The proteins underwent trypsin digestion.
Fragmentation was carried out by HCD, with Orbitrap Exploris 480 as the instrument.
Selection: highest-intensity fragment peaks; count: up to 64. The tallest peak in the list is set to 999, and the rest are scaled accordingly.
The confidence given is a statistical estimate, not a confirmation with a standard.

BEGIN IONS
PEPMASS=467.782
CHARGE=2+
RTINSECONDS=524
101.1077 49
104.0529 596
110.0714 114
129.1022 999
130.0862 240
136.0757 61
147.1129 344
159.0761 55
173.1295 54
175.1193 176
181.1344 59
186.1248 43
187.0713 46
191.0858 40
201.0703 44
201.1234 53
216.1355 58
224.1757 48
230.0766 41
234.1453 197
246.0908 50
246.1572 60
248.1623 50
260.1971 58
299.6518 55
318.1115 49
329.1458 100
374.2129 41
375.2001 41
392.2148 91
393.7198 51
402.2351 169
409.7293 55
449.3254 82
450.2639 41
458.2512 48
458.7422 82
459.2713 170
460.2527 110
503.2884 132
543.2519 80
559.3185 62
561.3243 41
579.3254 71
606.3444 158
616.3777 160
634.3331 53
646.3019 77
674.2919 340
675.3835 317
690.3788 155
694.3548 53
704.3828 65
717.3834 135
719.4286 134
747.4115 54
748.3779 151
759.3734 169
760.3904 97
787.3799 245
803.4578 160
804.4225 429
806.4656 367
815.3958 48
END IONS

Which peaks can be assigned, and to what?
a1	101.11
y1-H2O	129.10
y1-NH3	130.09
y1	147.11
b2	216.14
y2	234.15
y4	392.21
precursor-NH3^2	459.27
y6	606.34
y7	719.43
y8	806.47

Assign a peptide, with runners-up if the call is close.
KSITITGSK
Estimated confidence: 99%

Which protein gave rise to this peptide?
Large ribosomal subunit protein bL25 (rplY, F0RBH4, Cellulophaga lytica), residues 2 to 10.